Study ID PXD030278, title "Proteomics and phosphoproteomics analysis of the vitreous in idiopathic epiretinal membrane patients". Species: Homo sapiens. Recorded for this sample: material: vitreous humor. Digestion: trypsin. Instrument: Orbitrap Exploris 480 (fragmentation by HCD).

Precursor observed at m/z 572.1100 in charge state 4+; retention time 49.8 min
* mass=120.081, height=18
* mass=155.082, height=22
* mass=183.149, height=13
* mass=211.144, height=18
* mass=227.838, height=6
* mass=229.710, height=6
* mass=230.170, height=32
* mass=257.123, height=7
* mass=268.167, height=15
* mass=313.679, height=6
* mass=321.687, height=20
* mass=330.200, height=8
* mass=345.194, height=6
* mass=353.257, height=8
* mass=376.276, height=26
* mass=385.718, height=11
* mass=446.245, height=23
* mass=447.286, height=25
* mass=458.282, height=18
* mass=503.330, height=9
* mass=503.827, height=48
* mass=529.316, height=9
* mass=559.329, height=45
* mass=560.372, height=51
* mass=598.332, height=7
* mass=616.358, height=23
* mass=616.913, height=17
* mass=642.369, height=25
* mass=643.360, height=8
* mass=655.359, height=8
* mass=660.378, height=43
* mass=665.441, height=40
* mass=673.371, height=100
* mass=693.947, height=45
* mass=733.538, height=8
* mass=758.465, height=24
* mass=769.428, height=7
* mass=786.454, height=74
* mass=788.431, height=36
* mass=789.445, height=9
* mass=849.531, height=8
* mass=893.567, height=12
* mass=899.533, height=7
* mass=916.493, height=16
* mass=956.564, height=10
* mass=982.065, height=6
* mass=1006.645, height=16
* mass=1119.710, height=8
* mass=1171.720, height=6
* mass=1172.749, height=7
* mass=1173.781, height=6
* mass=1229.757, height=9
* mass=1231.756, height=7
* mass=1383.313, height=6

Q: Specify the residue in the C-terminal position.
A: Lysine (K).

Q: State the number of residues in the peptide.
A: The peptide has 15 residues.

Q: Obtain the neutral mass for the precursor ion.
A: First m/z − 1.00728, then × 4: 2284.411 Da.

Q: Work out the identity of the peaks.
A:
* 155.08 = int GP
* 183.15 = int PL-CO
* 211.14 = int PL
* 230.17 = intact tag
* 268.17 = int IGP
* 345.19 = b1
* 376.28 = y1
* 447.29 = y3²⁺
* 458.28 = b2
* 503.83 = y4²⁺
* 529.32 = b3
* 560.37 = y5²⁺
* 598.33 = b4-H2O
* 616.36 = b4
* 616.91 = y6²⁺
* 655.36 = b5-H2O
* 665.44 = y7²⁺
* 673.37 = b5
* 693.95 = y8²⁺
* 733.54 = y2
* 758.47 = a6
* 786.45 = b6
* 893.57 = y3
* 899.53 = b7
* 956.56 = b8
* 1006.65 = y4
* 1119.71 = y5

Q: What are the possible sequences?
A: (+229.16)-DIASGLIGPLIIC(+57.02)K(+229.16)K(+229.16) [firm]

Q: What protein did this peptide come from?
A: Ceruloplasmin (CP, P00450), residues 188 to 202.

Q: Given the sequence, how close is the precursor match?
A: -2.3 ppm, based on a calculated m/z of 572.1113.

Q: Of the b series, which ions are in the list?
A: b1, b2, b3, b4, b5, b6, b7 and b8.